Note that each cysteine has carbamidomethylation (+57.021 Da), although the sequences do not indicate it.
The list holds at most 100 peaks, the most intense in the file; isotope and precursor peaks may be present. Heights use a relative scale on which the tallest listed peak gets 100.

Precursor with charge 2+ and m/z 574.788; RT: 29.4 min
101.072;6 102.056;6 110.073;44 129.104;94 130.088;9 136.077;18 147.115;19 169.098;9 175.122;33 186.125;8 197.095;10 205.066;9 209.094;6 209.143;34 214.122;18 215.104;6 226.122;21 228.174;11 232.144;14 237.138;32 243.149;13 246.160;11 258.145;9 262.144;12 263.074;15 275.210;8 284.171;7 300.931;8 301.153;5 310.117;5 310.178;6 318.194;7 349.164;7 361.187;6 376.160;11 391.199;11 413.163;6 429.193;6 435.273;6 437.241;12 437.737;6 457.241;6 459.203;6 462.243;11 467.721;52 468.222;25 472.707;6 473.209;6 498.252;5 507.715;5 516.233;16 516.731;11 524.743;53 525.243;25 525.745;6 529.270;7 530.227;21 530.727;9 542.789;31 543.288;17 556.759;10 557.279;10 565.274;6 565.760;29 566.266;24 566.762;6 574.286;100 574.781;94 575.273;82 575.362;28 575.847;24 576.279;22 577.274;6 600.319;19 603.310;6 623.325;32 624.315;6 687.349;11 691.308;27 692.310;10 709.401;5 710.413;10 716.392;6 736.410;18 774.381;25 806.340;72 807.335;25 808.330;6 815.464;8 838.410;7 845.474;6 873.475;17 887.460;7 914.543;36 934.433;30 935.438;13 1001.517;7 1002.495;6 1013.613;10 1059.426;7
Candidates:
1. M[+15.9949]GAHIYVEGR, 0.99
Molecular formula: C49H77N15O15S | Matched intensity: 16% | Bond coverage: 8 of 9 | Protein match: UDP-N-acetylglucosamine 1-carboxyvinyltransferase (murAB, A0A1D2LBL5) | Protein positions: 344-353 | Species: Brochothrix thermosphacta | Precursor neutral mass: 1147.561 Da | Residues the ladder does not order: Y6-V7
Fragment ions:
imm E: 102.056
imm H: 110.073
imm Y: 136.077
y1+: 175.122
b2+: 205.066
y2+: 232.144
b4-CH4SO+: 349.164
y3+: 361.187
b4+: 413.163
y7++: 437.241
precursor-CH4SO++: 542.789
precursor-CH4SO++ isotope: 543.288
y5+: 623.325
y6+: 736.410
y7+: 873.475
y9+: 1001.517
Further peaks fit a co-eluting peptide: M[+15.9949]DLSSPAAADR/2 at m/z 575.27, with b2+ 263.074, b3+ 376.160, y6+ 600.319, y7+ 687.349, y8+ 774.381, y10+ 1002.495

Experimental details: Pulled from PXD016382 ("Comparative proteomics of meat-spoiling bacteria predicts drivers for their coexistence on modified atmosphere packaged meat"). Digestion: trypsin. Instrument: Q Exactive HF-X; fragmentation: HCD.